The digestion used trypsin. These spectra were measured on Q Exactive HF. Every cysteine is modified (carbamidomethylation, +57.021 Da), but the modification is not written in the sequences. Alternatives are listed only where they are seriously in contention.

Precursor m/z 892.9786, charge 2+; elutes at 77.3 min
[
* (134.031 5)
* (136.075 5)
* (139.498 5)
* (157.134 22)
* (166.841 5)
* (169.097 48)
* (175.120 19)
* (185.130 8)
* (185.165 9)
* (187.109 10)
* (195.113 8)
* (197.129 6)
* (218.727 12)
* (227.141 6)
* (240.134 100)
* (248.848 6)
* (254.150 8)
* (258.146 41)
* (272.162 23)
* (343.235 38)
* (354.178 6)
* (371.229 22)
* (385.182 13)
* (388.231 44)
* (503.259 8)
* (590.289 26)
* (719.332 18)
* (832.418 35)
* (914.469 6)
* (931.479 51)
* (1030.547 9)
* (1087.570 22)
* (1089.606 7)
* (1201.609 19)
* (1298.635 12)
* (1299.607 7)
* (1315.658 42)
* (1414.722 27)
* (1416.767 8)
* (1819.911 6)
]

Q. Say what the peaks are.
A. y1 +R 175.120; y3 +VN 388.231; y4 +D 503.259; y5 +S 590.289; y6 +E 719.332; y7 +L 832.418; y8 +V 931.479; y9 +V 1030.547; y10 +G 1087.570; y11 +N 1201.609; y12 +N 1315.658; y13 +V 1414.722; b2 +VS 187.109; b3 +A 258.146; b4 +I 371.229; y8-NH3 914.469; y12-NH3 1298.635; b2-H2O 169.097; b3-H2O 240.134; a4 343.235; internal-AI-CO 157.134; internal-AI 185.130; internal-SAI-H2O 254.150; internal-SAI 272.162; internal-VNNG 385.182

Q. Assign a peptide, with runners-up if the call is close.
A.
- VSAIVNNGVVLESDVNR (very strong, 99%)